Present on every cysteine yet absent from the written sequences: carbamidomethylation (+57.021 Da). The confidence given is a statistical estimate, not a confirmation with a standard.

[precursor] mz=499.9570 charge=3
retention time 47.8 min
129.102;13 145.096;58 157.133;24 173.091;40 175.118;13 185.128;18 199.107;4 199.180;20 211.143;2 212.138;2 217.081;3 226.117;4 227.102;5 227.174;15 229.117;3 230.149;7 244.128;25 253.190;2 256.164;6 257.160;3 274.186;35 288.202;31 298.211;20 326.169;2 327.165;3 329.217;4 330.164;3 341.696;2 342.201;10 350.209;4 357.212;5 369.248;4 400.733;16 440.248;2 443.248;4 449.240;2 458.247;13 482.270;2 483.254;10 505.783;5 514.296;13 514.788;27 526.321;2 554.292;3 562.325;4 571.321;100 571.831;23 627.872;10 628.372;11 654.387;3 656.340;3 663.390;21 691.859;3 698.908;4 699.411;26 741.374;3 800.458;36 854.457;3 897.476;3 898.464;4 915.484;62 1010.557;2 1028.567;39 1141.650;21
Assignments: 175.118 y1+ +R; 288.202 y2+ +I; 514.296 y4+ +PE; 571.321 y5+ +G; 699.411 y6+ +K; 350.209 y6++; 800.458 y7+ +T; 400.733 y7++; 915.484 y8+ +D; 458.247 y8++; 1028.567 y9+ +L; 514.788 y9++; 1141.650 y10+ +L; 627.872 y11++ +I; 663.390 y12++ +A; 698.908 y13++ +A; 173.091 b2+ +TA; 244.128 b3+ +A; 357.212 b4+ +I; 554.292 y5-NH3+; 341.696 y6-NH3++; 897.476 y8-H2O+; 898.464 y8-NH3+; 449.240 y8-H2O++; 1010.557 y9-H2O+; 505.783 y9-H2O++; 562.325 y10-H2O++; 654.387 y12-H2O++; 226.117 b3-H2O+; 145.096 a2+; 329.217 a4+; 157.133 AI-CO internal; 185.128 AI internal; 199.107 PE-CO internal; 199.180 IL-CO internal; 212.138 TK-H2O internal; 217.081 DT internal; 227.102 PE internal; 227.174 IL internal; 229.117 LD internal; 230.149 TK internal; 256.164 AAI internal; 298.211 AIL internal; 330.164 LDT internal; 342.201 LLD internal; 369.248 AAIL internal; 443.248 LLDT internal; 628.372 y11++ isotope
Likeliest peptide: TAAILLDTKGPEIR, probability 0.99
Elemental formula: C66H116N18O21 | Precursor neutral mass: 1496.849 Da | Order taken from the database: P11-E12

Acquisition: The peptides result from digestion with trypsin. The fragmentation method was HCD, and the measurements were made on Orbitrap Fusion Lumos.